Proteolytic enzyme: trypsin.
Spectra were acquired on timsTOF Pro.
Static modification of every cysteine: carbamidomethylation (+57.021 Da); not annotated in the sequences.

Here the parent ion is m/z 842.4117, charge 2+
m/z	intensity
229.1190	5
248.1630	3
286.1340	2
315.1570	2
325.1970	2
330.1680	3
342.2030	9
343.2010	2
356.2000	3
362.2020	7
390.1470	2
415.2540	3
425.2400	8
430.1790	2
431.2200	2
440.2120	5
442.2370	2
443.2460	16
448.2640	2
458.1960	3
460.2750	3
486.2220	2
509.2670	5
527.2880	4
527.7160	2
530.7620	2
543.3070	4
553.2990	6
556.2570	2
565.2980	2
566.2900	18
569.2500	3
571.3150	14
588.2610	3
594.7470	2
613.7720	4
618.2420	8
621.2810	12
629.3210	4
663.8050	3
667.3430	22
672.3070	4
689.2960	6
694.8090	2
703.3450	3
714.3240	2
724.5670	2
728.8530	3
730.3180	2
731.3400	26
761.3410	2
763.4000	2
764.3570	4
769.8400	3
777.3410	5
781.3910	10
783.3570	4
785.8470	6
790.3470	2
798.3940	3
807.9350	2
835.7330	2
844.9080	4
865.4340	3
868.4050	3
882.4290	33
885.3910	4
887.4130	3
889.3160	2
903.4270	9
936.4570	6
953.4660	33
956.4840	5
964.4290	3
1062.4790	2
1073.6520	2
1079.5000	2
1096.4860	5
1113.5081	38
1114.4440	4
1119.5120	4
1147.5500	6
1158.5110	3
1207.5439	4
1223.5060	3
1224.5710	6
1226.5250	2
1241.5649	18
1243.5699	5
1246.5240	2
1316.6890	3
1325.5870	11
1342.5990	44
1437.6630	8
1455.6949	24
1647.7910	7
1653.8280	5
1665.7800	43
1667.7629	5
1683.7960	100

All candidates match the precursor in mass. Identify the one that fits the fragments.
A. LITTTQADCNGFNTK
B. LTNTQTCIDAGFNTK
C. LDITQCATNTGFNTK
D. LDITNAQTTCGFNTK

Choose C, LDITQCATNTGFNTK. How many b and y ions does each candidate match? 5 for A, 6 for B, 20 for C and 12 for D.

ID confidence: secure
Annotation: [(248.1630, "y2+"), (362.2020, "y3+"), (509.2670, "y4+"), (566.2900, "y5+"), (667.3430, "y6+"), (781.3910, "y7+"), (882.4290, "y8+"), (953.4660, "y9+"), (1113.5081, "y10+"), (1241.5649, "y11+"), (621.2810, "y11++"), (1342.5990, "y12+"), (1455.6949, "y13+"), (785.8470, "y14++"), (229.1190, "b2+"), (342.2030, "b3+"), (443.2460, "b4+"), (571.3150, "b5+"), (731.3400, "b6+"), (903.4270, "b8+"), (764.3570, "y7-NH3+"), (936.4570, "y9-NH3+"), (1096.4860, "y10-NH3+"), (1325.5870, "y12-NH3+"), (1437.6630, "y13-H2O+"), (777.3410, "y14-NH3++"), (425.2400, "b4-H2O+"), (553.2990, "b5-H2O+"), (714.3240, "b6-NH3+"), (1158.5110, "b11-NH3+"), (415.2540, "a4+"), (703.3450, "a6+"), (1683.7960, "prec+"), (330.1680, "internal-DIT"), (343.2010, "internal-ITQ"), (390.1470, "internal-TQC")]